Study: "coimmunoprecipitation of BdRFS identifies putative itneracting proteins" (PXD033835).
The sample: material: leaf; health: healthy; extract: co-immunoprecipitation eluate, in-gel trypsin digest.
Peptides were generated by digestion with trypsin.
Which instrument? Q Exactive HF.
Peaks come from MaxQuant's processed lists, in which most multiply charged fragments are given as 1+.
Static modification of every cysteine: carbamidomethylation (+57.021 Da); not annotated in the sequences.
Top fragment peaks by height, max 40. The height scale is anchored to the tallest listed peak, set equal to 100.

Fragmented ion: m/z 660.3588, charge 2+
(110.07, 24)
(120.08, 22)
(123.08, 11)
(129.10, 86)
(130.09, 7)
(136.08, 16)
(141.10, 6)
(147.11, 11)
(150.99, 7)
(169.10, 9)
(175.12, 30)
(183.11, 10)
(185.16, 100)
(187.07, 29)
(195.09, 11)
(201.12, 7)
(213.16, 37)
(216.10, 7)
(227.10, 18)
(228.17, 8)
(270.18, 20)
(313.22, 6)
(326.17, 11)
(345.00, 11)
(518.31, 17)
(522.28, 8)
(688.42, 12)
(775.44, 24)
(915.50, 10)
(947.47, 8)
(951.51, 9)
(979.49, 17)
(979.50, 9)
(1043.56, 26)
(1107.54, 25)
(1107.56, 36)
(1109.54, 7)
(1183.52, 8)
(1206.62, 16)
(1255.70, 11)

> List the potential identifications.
{"IVGAGM[Oxidation]SGISAGKR": "99%"}

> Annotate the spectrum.
175.12  y1 +R
518.31  y5
688.42  y7 +GI
775.44  y8 +S
979.50  y10 +GM[Oxidation]
1107.56  y12 +GA
1206.62  y13 +V
213.16  b2 +IV
270.18  b3 +G
915.50  y10-CH4SO
1043.56  y12-CH4SO
185.16  a2
183.11  int IS-H2O
201.12  int IS
216.10  int SAG